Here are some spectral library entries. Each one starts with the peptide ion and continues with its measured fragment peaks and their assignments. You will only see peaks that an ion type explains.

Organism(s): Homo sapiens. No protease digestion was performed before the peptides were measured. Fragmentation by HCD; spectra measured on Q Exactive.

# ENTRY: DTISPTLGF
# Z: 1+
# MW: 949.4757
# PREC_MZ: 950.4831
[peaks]
534.291/999 y5
417.197/288 b4
621.324/250 y6
294.181/242 internal-PTL-18
597.287/189 b6-18
199.108/187 internal-PT
336.191/177 y3
710.371/175 b7-18
286.139/159 internal-SPT
268.129/157 internal-SPT-18
312.191/153 internal-PTL
330.166/147 b3
615.297/142 b6
399.223/140 internal-TISP
181.097/137 internal-PT-18
369.213/124 internal-PTLG
399.187/108 b4-18
171.112/93 internal-LG
728.381/89 b7
201.123/77 internal-IS
217.082/74 b2
223.107/73 y2
514.250/72 b5
166.086/56 y1
215.139/56 internal-TI
516.282/56 y5-18
496.238/55 b5-18
437.239/51 y4
767.391/47 b8-18
700.386/42 a7
187.144/41 internal-TI-28
185.092/41 internal-SP
785.404/37 b8
302.171/36 a3
603.313/30 y6-18
120.080/29 immonium F
419.229/28 y4-18
How sure: very strong

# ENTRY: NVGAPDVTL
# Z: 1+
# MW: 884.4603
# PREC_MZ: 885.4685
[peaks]
544.297/999 y5
312.155/518 internal-PDV
271.140/312 b3
213.087/304 internal-PD
413.203/301 internal-PDVT
214.118/273 b2
342.177/225 b4
653.324/118 b7
636.296/101 b7-17
186.124/95 a2
526.287/94 y5-18
615.334/62 y6
625.330/55 a7
201.123/46 internal-VT
332.217/46 y3
737.346/45 b8-17
233.150/45 y2
754.373/42 b8
341.145/41 internal-GAPD
383.192/40 internal-APDV
554.255/39 b6
672.355/38 y7
314.182/36 a4
325.151/34 b4-17
422.203/32 b5-17
536.246/31 b6-18
284.124/27 internal-APD
736.359/22 b8-18
635.315/22 b7-18
537.228/21 b6-17
771.425/21 y8
228.134/18 internal-VGA
654.343/18 y7-18
How sure: very strong